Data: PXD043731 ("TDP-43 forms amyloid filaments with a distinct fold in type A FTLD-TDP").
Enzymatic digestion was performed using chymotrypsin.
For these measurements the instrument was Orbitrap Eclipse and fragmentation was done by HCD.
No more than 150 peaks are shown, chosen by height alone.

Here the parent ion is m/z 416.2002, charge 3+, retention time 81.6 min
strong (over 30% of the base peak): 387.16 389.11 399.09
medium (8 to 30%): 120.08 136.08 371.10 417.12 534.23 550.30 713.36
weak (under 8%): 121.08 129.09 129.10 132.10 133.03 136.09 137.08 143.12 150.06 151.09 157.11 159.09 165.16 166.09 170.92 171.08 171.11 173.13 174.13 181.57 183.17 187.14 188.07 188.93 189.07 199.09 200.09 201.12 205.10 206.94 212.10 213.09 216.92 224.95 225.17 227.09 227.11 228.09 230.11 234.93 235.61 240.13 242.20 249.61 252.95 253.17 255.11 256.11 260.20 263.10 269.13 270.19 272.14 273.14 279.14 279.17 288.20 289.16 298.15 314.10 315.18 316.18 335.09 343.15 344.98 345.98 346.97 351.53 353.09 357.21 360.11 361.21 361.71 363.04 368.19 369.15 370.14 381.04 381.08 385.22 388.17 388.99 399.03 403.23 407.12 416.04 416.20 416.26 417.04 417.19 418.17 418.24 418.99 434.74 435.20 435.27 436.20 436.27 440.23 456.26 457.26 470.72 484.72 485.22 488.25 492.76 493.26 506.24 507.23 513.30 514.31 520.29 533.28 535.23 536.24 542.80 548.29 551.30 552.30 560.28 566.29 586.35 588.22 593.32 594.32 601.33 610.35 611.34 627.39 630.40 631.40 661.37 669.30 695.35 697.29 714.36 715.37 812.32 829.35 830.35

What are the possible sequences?
RDDFYDRLF
How sure: very high, 99%

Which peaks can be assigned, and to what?
y_1 at 166.09, y_2 at 279.17, y_3 at 435.27, y_4 at 550.30, y_5 at 713.36, b_2 at 272.14, b_3 at 387.16, b_4 at 534.23, b_5 at 697.29, b_6 at 812.32, b_7++ at 484.72, y_3-NH3 at 418.24, y_4-NH3 at 533.28, y_5-H2O at 695.35, b_2-NH3 at 255.11, b_3-H2O at 369.15, b_3-NH3 at 370.14, a_4 at 506.24, a_5 at 669.30, precursor+++ at 416.20, int RL-CO at 242.20, int DF at 263.10, int RL at 270.19, int DRL at 385.22, int YDR at 435.20, int YDRL at 548.29, Imm-F at 120.08, Imm-Y at 136.08, Imm-F 13C at 121.08, Imm-Y 13C at 137.08, b_2-NH3 13C at 256.11, b_2 13C at 273.14, b_3 13C at 388.17, int YDR 13C at 436.20, y_3 13C at 436.27, b_7++ 13C at 485.22, a_4 13C at 507.23, b_4 13C at 535.23, b_4 13C2 at 536.24, y_4 13C at 551.30, y_4 13C2 at 552.30, y_5 13C at 714.36, y_5 13C2 at 715.37

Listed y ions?
y1, y2, y3, y4 and y5.

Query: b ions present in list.
b2, b3, b4, b5, b6 and b7.

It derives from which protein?
RNA-binding protein Raly (RALY, Q9UKM9), residues 120 to 128.